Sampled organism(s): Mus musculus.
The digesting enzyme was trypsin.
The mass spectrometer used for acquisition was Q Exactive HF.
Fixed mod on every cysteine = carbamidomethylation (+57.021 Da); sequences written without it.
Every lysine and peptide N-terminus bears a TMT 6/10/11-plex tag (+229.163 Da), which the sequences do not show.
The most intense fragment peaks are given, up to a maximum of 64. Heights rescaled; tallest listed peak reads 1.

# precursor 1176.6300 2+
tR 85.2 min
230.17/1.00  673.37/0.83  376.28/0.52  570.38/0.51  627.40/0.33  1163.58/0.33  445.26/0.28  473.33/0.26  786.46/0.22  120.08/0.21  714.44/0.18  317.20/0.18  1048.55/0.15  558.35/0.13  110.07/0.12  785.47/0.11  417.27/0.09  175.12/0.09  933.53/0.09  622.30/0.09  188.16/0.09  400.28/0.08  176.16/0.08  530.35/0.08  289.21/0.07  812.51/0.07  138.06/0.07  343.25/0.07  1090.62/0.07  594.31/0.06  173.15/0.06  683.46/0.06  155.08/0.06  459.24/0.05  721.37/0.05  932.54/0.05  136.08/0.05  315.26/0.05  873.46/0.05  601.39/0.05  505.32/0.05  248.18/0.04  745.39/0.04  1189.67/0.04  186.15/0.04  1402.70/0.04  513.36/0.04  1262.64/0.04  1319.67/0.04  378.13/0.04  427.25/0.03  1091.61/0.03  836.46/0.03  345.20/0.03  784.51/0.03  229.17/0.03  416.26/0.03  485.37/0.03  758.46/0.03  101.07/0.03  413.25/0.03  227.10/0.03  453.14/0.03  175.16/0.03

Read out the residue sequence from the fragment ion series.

The precursor at m/z 1176.6300 with charge 2+ has a neutral mass of 2351.245 Da.

Series: y; read from: C-terminus; start: water plus a proton (19.018):
y1 376.28: +357.26 = K(+229.16)
y2 473.33: +97.05 = P
y3 570.38: +97.05 = P
y4 627.40: +57.02 = G
y5 714.44: +87.04 = S
y6 785.47: +71.03 = A
y7 932.54: +147.07 = F
y9 1090.62: +158.08 = a gap that could be A + S, or G + T
y10 1189.67: +99.05 = V
Final y -> MH+: 1162.58 = an unread stretch

b series from the N-terminal end, starting value H+ (1.007):
b1 317.20: +316.19 = S with the terminal +229.16
b2 445.26: +128.06 = Q
b3 558.35: +113.09 = L/I
b4 673.37: +115.02 = D
b5 786.46: +113.09 = L/I
b6 933.53: +147.07 = F
b7 1048.55: +115.02 = D
b8 1163.58: +115.03 = D
b9 1262.64: +99.06 = V
b10 1319.67: +57.03 = G

Between the cleavages of b 1319.67 and y 932.54, by the precursor mass: 101.05 = T

Spectrum assigned to SQLDLFDDVGTFASGPPK (calc. 2351.241 Da). The ladders do not distinguish L from I.

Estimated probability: 99%
Fragment assignments:
* 101.07 = immonium Q
* 120.08 = immonium F
* 155.08 = internal-GP
* 230.17 = cleaved tag
* 289.21 = a1
* 317.20 = b1
* 376.28 = y1
* 378.13 = internal-FDD
* 417.27 = a2
* 427.25 = b2-H2O
* 445.26 = b2
* 473.33 = y2
* 530.35 = a3
* 558.35 = b3
* 570.38 = y3
* 627.40 = y4
* 673.37 = b4
* 714.44 = y5
* 758.46 = a5
* 785.47 = y6
* 786.46 = b5
* 932.54 = y7
* 933.53 = b6
* 1048.55 = b7
* 1090.62 = y9
* 1163.58 = b8
* 1189.67 = y10
* 1262.64 = b9
* 1319.67 = b10
* 1402.70 = b11-H2O